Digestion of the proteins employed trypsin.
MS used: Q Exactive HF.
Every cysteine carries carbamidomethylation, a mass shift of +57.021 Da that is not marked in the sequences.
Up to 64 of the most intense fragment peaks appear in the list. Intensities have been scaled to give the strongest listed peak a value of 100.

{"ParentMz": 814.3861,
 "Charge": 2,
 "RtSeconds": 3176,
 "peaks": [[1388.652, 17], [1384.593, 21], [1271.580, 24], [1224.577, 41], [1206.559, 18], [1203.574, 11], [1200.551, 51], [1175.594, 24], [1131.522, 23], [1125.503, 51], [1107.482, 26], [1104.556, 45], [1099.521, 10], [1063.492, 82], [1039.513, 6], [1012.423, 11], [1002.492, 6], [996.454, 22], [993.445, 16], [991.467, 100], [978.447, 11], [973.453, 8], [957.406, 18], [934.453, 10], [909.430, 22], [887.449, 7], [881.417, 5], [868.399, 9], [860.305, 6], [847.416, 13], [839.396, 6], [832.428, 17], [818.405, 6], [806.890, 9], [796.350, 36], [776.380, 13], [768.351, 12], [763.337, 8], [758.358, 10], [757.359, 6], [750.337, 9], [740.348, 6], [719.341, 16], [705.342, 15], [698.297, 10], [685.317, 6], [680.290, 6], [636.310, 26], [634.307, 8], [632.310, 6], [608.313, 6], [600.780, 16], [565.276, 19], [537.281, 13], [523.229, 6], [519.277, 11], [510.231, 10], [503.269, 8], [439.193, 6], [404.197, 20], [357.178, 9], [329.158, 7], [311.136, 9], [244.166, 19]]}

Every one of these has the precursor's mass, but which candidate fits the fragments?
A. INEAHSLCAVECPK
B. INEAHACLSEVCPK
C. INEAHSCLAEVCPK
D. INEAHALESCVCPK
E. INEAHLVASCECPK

Candidate B: INEAHACLSEVCPK.

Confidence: 99%
Fragment ions:
244.166: y2
357.178: b3
404.197: y3
503.269: y4
537.281: a5
565.276: b5
600.780: y10++
608.313: a6
632.310: y5
636.310: b6
719.341: y6
768.351: a7
796.350: b7
832.428: y7
909.430: b8
978.447: b9-H2O
996.454: b9
1063.492: y9
1107.482: b10-H2O
1125.503: b10
1200.551: y10
1206.559: b11-H2O
1224.577: b11
1271.580: y11
1384.593: b12